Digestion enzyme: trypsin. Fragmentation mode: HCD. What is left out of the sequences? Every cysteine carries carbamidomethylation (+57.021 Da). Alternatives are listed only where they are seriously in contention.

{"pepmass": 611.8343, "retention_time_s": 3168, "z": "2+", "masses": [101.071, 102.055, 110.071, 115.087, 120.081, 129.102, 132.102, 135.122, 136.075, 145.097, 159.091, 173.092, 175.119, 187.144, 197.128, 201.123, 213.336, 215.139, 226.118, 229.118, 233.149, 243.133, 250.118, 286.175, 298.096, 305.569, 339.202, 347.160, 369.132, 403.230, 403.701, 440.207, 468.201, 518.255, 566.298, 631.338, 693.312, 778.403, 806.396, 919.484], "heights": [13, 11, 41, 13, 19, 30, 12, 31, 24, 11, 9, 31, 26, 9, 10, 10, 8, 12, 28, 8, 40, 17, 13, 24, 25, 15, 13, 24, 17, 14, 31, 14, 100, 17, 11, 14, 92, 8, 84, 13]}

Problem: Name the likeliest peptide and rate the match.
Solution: HCAVPQLIATL
Est. probability: 99%

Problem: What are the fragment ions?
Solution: 101.071 (imm(Q)), 110.071 (imm(H)), 132.102 (y1), 145.097 (int. AT-CO), 173.092 (int. AT), 197.128 (int. VP), 215.139 (y2-H2O), 226.118 (int. PQ), 233.149 (y2), 286.175 (y3-H2O), 298.096 (b2), 339.202 (int. PQL), 347.160 (b6++), 369.132 (b3), 403.701 (b7++), 440.207 (a4), 468.201 (b4), 693.312 (b6), 778.403 (a7), 806.396 (b7), 919.484 (b8)